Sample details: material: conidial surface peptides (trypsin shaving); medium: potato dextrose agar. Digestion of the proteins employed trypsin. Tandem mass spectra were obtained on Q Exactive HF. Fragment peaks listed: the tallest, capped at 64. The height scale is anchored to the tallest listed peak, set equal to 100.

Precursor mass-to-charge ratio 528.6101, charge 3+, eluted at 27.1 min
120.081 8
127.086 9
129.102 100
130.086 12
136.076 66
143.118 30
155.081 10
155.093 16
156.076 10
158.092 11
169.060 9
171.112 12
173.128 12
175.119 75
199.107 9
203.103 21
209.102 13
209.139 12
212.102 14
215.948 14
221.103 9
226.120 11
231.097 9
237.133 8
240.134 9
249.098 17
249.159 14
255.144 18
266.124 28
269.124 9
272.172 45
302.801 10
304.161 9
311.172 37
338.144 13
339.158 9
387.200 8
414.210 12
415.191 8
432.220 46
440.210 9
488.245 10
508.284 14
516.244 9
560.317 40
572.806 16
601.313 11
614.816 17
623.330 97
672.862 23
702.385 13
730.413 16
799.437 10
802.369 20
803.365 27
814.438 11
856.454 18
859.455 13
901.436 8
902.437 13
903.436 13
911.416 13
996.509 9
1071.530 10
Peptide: [Gln->pyro-Glu]-QGAVTEREGLKQER
Estimated confidence: 99%
Other possibilities: none in contention
Mods: cyclisation to pyroglutamate on the N-terminus
Theoretical neutral mass: 1582.8063 Da
Mass error: +1.3 ppm
Backbone bonds with an ion: 12 of 13
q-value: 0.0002
Residues whose order the peaks leave open: Q1-G2
What each peak is: y1-17 at 158.09, b2 at 169.06, y1 at 175.12, a3 at 212.10, y2 at 304.16, int TER at 387.20, y3-18 at 414.21, y3-17 at 415.19, y3 at 432.22, b5 at 440.21, y8^2 at 508.28, int TERE at 516.24, y4 at 560.32, y9^2 at 572.81, y10-17^2 at 614.82, y10^2 at 623.33, y11^2 at 672.86, y6 at 730.41, y7 at 859.46, b9 at 911.42